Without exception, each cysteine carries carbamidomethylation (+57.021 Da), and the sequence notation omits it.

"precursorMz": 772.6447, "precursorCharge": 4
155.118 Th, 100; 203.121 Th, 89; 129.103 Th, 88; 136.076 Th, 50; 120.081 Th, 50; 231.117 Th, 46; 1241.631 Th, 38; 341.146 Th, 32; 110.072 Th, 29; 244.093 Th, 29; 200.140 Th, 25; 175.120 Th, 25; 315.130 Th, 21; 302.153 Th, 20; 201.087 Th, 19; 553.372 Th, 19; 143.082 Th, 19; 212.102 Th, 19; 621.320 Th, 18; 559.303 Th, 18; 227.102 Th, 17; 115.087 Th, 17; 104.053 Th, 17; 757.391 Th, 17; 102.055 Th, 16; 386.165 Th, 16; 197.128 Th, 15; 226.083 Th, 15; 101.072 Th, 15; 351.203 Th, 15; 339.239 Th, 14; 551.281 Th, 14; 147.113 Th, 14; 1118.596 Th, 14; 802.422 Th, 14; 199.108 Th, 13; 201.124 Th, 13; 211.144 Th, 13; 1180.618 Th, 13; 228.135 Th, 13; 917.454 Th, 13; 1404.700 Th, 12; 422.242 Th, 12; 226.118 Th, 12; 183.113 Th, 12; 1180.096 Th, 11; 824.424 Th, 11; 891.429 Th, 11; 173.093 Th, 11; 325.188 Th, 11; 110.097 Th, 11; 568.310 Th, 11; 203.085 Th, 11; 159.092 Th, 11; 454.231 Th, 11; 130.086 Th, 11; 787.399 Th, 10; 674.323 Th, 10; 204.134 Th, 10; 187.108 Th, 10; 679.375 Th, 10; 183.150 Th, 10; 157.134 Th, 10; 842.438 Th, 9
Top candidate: VMAAENIPENPLKYLYPNIDKDHAFGK, probability 0.99
Modifications: none
Molecular formula: C141H215N35O41S
Precursor mass error: -1.2 ppm
Share of listed intensity explained: 58%
Cleavages seen: 13 of 26
Source protein: Signal transducer and activator of transcription 1-alpha/beta (STAT1, P42224)
Precursor neutral mass: 3086.550 Da
Order not fixed by the main ion series: V1-M2, A4-I7, P8-L15, P17-I19
Marked peaks:
m/z 102.055: imm(E)
m/z 104.053: imm(M)
m/z 110.072: imm(H)
m/z 120.081: imm(F)
m/z 129.103: y1-H2O
m/z 130.086: y1-NH3
m/z 136.076: imm(Y)
m/z 147.113: y1
m/z 187.108: y5+++
m/z 203.121: a2
m/z 204.134: y2
m/z 231.117: b2
m/z 302.153: b3
m/z 315.130: AEN internal
m/z 325.188: NIP internal
m/z 339.239: PLK internal
m/z 341.146: PEN internal
m/z 351.203: y3
m/z 386.165: AAEN internal
m/z 422.242: y4
m/z 454.231: ENIP internal
m/z 551.281: PENPL internal
m/z 559.303: y5
m/z 568.310: PNIDK internal
m/z 621.320: y11++
m/z 674.323: y6
m/z 679.375: PENPLK internal
m/z 802.422: y7
m/z 842.438: b15++
m/z 917.454: y8
m/z 1180.096: y20++
m/z 1241.631: y11
m/z 1404.700: y12

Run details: Organism(s): Homo sapiens. Recorded for this sample: material: peripheral blood mononuclear cells; treatment: inflammatory stimulation; extract: cytoplasmic protein fraction; method: Q Exactive, shotgun LC-MS/MS. Digestion was done with trypsin. The peptide ions were fragmented by HCD.